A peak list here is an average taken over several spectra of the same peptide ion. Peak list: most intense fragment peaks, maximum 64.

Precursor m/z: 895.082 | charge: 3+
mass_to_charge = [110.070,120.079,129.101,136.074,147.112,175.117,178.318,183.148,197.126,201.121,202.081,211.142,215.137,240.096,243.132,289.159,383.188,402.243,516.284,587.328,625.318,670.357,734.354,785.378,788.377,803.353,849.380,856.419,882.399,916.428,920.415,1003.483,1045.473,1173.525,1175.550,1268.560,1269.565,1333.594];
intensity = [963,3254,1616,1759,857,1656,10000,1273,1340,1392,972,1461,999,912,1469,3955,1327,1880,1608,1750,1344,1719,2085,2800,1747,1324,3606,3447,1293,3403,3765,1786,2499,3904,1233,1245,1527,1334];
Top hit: LPLGDEYQEQLESNFADM(+15.99)ANIGGR
Reliability: 0.99
Chemical formula: C114H175N31O42S | Calculated mass: 2682.2232 Da | Cleavages seen: 15 of 23 | Organism: Escherichia coli | Stretches of unproven order: L1-P2, L3-E6, L11-E12, S13-F15
Annotation: 120.079 [F immonium]; 136.074 [Y immonium]; 175.117 [y(1)]; 183.148 [a(2)]; 202.081 [int(SN)]; 211.142 [b(2)]; 215.137 [int(LE-28)]; 243.132 [int(LE)]; 289.159 [y(3)]; 383.188 [int(PLGD)]; 402.243 [y(4)]; 516.284 [y(5)]; 587.328 [y(6)]; 625.318 [b(6)]; 670.357 [y(7)-64]; 734.354 [y(7)]; 785.378 [y(8)-64]; 788.377 [b(7)]; 849.380 [y(8)]; 856.419 [y(9)-64]; 916.428 [b(8)]; 920.415 [y(9)]; 1003.483 [y(10)-64]; 1045.473 [b(9)]; 1173.525 [b(10)]; 1268.560 [y(12)]; 1269.565 [y(12) 13C]; 1333.594 [y(13)-64]

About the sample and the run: Organism of origin: Escherichia coli. Ions fragmented via HCD.